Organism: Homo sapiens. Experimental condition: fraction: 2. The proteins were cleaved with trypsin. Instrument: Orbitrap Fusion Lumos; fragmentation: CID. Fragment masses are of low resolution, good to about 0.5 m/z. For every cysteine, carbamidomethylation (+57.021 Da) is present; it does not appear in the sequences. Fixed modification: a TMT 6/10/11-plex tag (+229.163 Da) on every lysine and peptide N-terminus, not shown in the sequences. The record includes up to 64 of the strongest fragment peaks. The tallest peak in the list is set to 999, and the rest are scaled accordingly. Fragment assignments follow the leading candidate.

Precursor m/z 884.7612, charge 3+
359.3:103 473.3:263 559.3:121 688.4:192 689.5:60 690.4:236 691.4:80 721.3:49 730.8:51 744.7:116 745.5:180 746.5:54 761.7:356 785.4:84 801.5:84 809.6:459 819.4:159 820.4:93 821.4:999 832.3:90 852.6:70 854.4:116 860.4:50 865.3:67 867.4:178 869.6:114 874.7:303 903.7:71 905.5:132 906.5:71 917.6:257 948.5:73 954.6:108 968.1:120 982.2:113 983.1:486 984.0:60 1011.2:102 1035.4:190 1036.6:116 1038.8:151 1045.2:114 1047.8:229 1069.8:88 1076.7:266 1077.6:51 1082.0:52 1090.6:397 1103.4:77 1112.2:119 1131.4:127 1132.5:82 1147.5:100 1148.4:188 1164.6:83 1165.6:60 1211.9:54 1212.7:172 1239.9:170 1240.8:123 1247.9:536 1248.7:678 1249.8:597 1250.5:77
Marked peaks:
y13++: 983.1
b10++: 809.6
b15++: 1090.6
y9++: 761.7
y11++: 874.7
y2: 473.3
b12++: 917.6
y4: 690.4
y14++: 1047.8
b4: 688.4
y7: 1035.4
y5: 819.4
b6: 905.5
b8: 1131.4
b3: 559.3
y15++: 1112.2
y7 isotope: 1036.6
b13++: 982.2
y12++: 954.6
b1: 359.3
y16++ or y8-NH3: 1147.5
y5 isotope: 820.4
y8: 1164.6
b8 isotope: 1132.5
y4 isotope: 691.4
y6: 948.5
b6 isotope: 906.5
b4 isotope: 689.5
y8 isotope: 1165.6
Candidate: EAEEGCPEKESEEGCPK, 99%
Formula: C101[13C]12H181N24[15N]3O41S2
Precursor error: -1.7 ppm
Share of listed intensity explained: 46%
Cleavages seen: 13 of 16
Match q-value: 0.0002
Precursor neutral mass: 2651.262 Da